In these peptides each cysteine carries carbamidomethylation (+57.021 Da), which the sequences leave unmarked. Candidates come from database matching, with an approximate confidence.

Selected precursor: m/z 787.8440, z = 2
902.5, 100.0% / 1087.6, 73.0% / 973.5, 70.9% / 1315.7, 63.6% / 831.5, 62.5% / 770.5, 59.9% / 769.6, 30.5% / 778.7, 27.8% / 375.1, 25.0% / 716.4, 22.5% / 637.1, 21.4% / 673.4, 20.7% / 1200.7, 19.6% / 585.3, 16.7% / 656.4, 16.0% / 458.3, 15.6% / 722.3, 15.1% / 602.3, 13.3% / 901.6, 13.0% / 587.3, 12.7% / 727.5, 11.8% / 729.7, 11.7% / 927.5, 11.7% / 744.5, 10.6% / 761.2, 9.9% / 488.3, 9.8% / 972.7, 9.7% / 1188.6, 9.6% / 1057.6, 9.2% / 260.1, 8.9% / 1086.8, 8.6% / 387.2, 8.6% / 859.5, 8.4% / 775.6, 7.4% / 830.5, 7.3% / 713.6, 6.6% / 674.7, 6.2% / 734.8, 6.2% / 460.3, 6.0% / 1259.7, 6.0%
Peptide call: MQDLNAADEEAAMR(+10.01) - very strong
Precursor mass error: -0.4 ppm | Explained intensity: 72% | Backbone bonds with an ion: 12 of 13 | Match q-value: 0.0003 | Protein: Large ribosomal subunit protein uL11 (rplK, P0A0F1)
Fragment matches:
| m/z | ion |
|---|---|
| 387.2 | y3 +AMR(+10.01) |
| 458.3 | y4 +A |
| 587.3 | y5 +E |
| 716.4 | y6 +E |
| 831.5 | y7 +D |
| 902.5 | y8 +A |
| 973.5 | y9 +A |
| 1087.6 | y10 +N |
| 1200.7 | y11 +L |
| 1315.7 | y12 +D |
| 722.3 | y13 2+ +Q |
| 260.1 | b2 +MQ |
| 375.1 | b3 +D |
| 488.3 | b4 +L |
| 602.3 | b5 +N |
| 673.4 | b6 +A |
| 744.5 | b7 +A |
| 859.5 | b8 +D |
| 1188.6 | b11 +EEA |
| 1259.7 | b12 +A |
| 713.6 | y13-H2O 2+ |
| 585.3 | b5-NH3 |
| 656.4 | b6-NH3 |
| 727.5 | b7-NH3 |
| 460.3 | a4 |

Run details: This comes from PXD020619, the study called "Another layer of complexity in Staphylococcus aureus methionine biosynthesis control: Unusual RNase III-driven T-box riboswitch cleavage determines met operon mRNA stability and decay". Origin (species): Staphylococcus aureus subsp. aureus str. Newman. The peptides result from digestion with trypsin. Fragmentation | CID. Fragment tolerance: 0.5 m/z.